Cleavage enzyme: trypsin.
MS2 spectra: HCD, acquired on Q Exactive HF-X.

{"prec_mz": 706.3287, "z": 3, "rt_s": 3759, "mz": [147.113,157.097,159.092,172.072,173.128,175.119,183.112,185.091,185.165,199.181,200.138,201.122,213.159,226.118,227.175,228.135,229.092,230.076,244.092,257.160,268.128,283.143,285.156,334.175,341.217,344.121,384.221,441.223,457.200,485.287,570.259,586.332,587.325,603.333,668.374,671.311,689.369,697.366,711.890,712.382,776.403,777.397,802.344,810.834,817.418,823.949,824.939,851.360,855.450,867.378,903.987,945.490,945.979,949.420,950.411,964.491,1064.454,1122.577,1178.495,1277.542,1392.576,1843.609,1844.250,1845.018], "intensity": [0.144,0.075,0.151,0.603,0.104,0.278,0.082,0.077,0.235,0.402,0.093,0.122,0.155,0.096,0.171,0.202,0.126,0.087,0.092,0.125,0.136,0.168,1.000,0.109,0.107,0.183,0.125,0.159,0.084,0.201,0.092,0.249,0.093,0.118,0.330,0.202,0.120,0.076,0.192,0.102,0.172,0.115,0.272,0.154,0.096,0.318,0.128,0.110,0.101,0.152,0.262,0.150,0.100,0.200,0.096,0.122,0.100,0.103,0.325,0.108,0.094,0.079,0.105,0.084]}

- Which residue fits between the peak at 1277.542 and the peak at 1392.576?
  Gap: 115.034 | Match: aspartate (D) | Residue mass: 115.027

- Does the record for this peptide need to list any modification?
  Nope.

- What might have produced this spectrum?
  NGLVINNDVNDFMTEHER
P(correct): 99%

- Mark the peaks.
  m/z 285.156: b3
m/z 172.072: b2
m/z 1178.495: y9
m/z 175.119: y1
m/z 802.344: y6
m/z 671.311: y5
m/z 949.420: y7
m/z 344.121: internal-NND
m/z 441.223: y3
m/z 810.834: y13++
m/z 867.378: y14++
m/z 268.128: b3-NH3
m/z 384.221: b4
m/z 257.160: a3
m/z 1277.542: y10
m/z 1064.454: y8
m/z 1392.576: y11
m/z 570.259: y4

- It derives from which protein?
  Copper-transporting ATPase 1 (ATP7A, Q04656), residues 1191 to 1208.

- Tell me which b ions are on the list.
  b2, b3 and b4.

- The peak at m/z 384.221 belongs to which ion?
  m/z 384.221: b4, the first 4 residues (NGLV), charge 1+.

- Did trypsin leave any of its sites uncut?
  Missed sites: 0.